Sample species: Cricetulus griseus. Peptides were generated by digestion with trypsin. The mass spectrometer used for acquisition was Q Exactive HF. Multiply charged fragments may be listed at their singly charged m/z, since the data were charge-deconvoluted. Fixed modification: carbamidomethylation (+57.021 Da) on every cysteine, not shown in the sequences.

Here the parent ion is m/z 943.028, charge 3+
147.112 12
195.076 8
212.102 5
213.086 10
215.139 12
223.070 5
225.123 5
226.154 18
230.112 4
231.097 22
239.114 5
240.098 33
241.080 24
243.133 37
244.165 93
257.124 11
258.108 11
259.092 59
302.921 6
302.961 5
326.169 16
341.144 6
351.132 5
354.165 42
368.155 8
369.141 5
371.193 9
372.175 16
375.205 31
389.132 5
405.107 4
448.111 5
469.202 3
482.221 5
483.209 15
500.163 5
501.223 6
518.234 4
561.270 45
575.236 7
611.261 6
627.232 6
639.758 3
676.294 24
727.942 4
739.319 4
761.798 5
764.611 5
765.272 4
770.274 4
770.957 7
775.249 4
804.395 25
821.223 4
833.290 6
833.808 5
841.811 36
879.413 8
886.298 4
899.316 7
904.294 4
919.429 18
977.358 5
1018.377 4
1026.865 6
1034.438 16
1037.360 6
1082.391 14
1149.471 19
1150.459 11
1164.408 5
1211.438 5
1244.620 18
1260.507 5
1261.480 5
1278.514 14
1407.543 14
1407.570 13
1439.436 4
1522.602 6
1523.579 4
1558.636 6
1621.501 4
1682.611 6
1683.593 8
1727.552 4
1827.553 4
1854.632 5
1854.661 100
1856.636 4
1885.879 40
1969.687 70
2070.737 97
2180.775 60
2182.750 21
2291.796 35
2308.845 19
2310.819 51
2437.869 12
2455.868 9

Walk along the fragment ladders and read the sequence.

Precursor m/z 943.028 at 3+ works out to 2826.062 Da neutral mass.

y series, read from the C-terminus, starting from water plus a proton (19.018):
y1 147.112: +128.094 = K
y2 244.165: +97.053 = P
y3 375.205: +131.040 = M
y ion 561.270: +186.065 = a mass that would fit W, or A + D, or E + G
y ion 676.294: +115.024 = D
y ion 804.395: +128.101 = K
y ion 1034.438: +230.043 = possibly D + D
y ion 1149.471: +115.033 = D
y ion 1278.514: +129.043 = E
y ion 1407.570: +129.056 = E
y ion 1682.611: +275.041 = a mass that would fit C(+57.02) + D
y ion 1854.661: +172.050 = a mass that would fit D + G
y ion 1969.687: +115.026 = D
y ion 2070.737: +101.050 = T
Subtracting the last y ion from MH+: 756.33 = an unassigned stretch

b series | from N-terminus | start H+ (1.007):
b2 259.092: +258.085 = possibly E + E
b3 372.175: +113.083 = L/I
b4 501.223: +129.048 = E

Joining the ladders at b 501.223 and y 2070.737: 256.12 = possibly Q + Q

So far the sequence reads <gap 258.085>LE<gap 256.12>TD<gap 172.050><gap 275.041>EED<gap 230.043>KD<gap 186.065>MPK, with masses in place of the unread parts. Any L could be I.

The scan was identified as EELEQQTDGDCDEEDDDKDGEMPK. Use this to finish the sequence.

The gap of 258.085 is EE, calculated 258.085.
The gap of 256.12 is QQ, calculated 256.117.
The gap of 172.050 is GD, calculated 172.048.
The gap of 275.041 is C[Carbamidomethyl]D, calculated 275.058.
The gap of 230.043 is DD, calculated 230.054.
The gap of 186.065 is GE, calculated 186.064.
Whole peptide: calculated 2826.060 Da, measured 2826.062.

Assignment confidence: very strong
Fragment ions: y(1) = 147.112 | QT-H2O internal = 212.102 | EL-CO internal = 215.139 | EL-H2O internal = 225.123 | y(2)-H2O = 226.154 | QT internal = 230.112 | a(2) = 231.097 | EQ-H2O internal = 240.098 | b(2)-H2O = 241.080 | EL internal = 243.133 | y(2) = 244.165 | QQ internal = 257.124 | EQ internal = 258.108 | b(2) = 259.092 | b(3)-H2O = 354.165 | LEQ internal = 371.193 | b(3) = 372.175 | y(3) = 375.205 | TDGD internal = 389.132 | CDE internal = 405.107 | DGDC internal = 448.111 | b(4)-H2O = 483.209 | b(4) = 501.223 | y(5) = 561.270 | y(10)++ = 575.236 | b(5)-H2O = 611.261 | y(11)++ = 639.758 | y(6) = 676.294 | b(6)-H2O = 739.319 | y(13)++ = 761.798 | y(7) = 804.395 | y(14)-NH3++ = 833.290 | y(14)++ = 841.811 | y(15)++ = 899.316 | y(18)-H2O++ = 1026.865 | y(9) = 1034.438 | y(10) = 1149.471 | y(11)-H2O = 1260.507 | y(11)-NH3 = 1261.480 | y(11) = 1278.514 | y(12) = 1407.570 | y(14) = 1682.611 | y(16) = 1854.661 | y(17) = 1969.687 | y(18) = 2070.737 | y(19)-H2O = 2180.775 | y(20)-H2O = 2308.845 | y(21)-H2O = 2437.869 | y(21) = 2455.868